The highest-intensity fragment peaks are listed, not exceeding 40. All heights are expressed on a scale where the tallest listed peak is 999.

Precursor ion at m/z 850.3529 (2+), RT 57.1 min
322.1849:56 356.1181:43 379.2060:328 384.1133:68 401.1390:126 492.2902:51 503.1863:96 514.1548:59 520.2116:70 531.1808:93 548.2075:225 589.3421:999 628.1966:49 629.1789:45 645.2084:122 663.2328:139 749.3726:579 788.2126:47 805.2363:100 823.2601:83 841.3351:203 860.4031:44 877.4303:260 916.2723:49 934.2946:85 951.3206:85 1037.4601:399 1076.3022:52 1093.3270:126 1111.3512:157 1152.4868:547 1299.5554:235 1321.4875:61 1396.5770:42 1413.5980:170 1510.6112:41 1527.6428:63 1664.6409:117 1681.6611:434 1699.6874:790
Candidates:
1) DGNNFDC[Carbamidomethyl]QC[Carbamidomethyl]PLGFR: near certain
Modifications: carbamidomethylation on C7 and carbamidomethylation on C9
Calculated mass: 1698.6879 Da
Explained intensity: 82%
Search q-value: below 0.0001
Protein: trypsin (habp2, A0A8D0D7H9)
Protein positions: 197-210
Order not shown by the fragments: D1-G2, F13-R14
Peak labels: 322.1849 (y2), 379.2060 (y3), 384.1133 (b4-NH3), 401.1390 (b4), 492.2902 (y4), 520.2116 (a5), 531.1808 (b5-NH3), 548.2075 (b5), 589.3421 (y5), 663.2328 (b6), 749.3726 (y6), 823.2601 (b7), 841.3351 (prec-H2O^2), 860.4031 (y7-NH3), 877.4303 (y7), 934.2946 (b8-NH3), 951.3206 (b8), 1037.4601 (y8), 1111.3512 (b9), 1152.4868 (y9), 1299.5554 (y10), 1321.4875 (b11), 1396.5770 (y11-NH3), 1413.5980 (y11), 1510.6112 (y12-NH3), 1527.6428 (y12), 1699.6874 (prec)

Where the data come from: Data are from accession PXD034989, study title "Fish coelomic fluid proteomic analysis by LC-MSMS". Protein cleavage by trypsin. Run on timsTOF Pro.